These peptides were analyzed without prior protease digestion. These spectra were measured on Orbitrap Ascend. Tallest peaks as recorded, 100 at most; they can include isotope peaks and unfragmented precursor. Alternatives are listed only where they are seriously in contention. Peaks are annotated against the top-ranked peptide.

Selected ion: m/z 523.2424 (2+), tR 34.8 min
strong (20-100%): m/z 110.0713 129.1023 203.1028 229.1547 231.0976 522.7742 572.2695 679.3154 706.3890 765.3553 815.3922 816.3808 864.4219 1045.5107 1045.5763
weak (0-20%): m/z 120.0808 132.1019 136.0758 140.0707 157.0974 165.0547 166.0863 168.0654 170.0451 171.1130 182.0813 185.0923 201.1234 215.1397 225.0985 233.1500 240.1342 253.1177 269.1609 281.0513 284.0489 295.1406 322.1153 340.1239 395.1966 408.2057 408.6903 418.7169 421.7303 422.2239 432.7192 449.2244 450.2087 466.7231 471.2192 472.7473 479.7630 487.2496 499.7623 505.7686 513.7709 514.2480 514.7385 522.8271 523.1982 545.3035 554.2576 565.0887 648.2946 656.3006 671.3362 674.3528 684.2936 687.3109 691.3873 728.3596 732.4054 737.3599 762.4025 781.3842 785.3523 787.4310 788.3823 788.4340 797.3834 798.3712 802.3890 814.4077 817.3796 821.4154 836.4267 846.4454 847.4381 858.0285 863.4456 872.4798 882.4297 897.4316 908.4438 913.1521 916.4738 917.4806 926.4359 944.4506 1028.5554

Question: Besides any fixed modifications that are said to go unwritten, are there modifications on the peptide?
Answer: No.

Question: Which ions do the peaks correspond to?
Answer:
* 132.1019 = y1 +L
* 269.1609 = y2 +H
* 471.2192 = y4 +SD
* 572.2695 = y5 +T
* 671.3362 = y6 +V
* 728.3596 = y7 +G
* 815.3922 = y8 +S
* 408.2057 = y8++
* 944.4506 = y9 +E
* 231.0976 = b2 +TE
* 554.2576 = y5-H2O
* 797.3834 = y8-H2O
* 926.4359 = y9-H2O
* 203.1028 = a2
* 514.2480 = prec-H2O++
* 514.7385 = prec-NH3++
* 322.1153 = internal-SDH-H2O
* 340.1239 = internal-SDH
* 110.0713 = H immonium

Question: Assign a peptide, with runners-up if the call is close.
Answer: TESGVTSDHL (prob. 99%)

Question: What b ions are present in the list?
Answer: b2.